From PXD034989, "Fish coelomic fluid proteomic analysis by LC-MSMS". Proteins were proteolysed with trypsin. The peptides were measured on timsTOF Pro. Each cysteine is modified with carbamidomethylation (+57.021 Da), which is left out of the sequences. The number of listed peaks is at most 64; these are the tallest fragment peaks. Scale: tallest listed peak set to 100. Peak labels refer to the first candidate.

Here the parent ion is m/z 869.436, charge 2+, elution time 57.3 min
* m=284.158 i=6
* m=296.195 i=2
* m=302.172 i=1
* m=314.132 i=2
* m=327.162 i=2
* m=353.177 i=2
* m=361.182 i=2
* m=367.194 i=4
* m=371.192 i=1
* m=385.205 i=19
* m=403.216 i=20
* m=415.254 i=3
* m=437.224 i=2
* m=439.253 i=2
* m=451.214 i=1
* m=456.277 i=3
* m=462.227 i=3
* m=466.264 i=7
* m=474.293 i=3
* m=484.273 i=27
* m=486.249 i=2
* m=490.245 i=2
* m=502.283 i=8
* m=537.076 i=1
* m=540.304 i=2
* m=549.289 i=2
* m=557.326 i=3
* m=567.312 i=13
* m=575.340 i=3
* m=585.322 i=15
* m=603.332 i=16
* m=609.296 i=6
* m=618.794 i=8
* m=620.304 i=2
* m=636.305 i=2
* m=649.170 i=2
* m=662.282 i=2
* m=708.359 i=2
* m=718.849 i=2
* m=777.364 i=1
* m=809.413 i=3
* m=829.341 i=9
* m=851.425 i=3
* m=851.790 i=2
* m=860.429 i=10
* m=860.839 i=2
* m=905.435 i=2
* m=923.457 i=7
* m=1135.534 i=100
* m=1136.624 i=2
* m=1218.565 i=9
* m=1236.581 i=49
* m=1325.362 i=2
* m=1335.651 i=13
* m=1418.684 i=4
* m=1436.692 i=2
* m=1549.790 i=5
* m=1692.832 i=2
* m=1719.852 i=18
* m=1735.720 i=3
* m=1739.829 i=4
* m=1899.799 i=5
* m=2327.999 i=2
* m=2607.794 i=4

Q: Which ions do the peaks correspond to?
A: y_3 +GER 361.182, y_4 +T 462.227, y_5 +F 609.296, y_6 +V 708.359, y_7 +T 809.413, y_8 +N 923.457, y_10 +PD 1135.534, y_11 +T 1236.581, y_11++ 618.794, y_12 +V 1335.651, y_13 +T 1436.692, y_13++ 718.849, y_14 +L 1549.790, b_3 +STL 302.172, b_4 +T 403.216, b_5 +V 502.283, b_6 +T 603.332, y_8-H2O 905.435, y_11-H2O 1218.565, y_13-H2O 1418.684, b_3-H2O 284.158, b_4-H2O 385.205, b_5-H2O 484.273, b_6-H2O 585.322, a_5 474.293, a_6 575.340, prec-H2O++ 860.429, internal-TPD 314.132, internal-TLTV 415.254

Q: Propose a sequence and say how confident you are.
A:
1. STLTVTPDNTVFTGER (0.99)

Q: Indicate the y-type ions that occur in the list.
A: y3, y4, y5, y6, y7, y8, y10, y11, y12, y13 and y14.

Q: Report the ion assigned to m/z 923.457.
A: The signal at m/z 923.457 is annotated y_8: the last 8 residues (NTVFTGER), charge 1+.

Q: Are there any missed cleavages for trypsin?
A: No, none.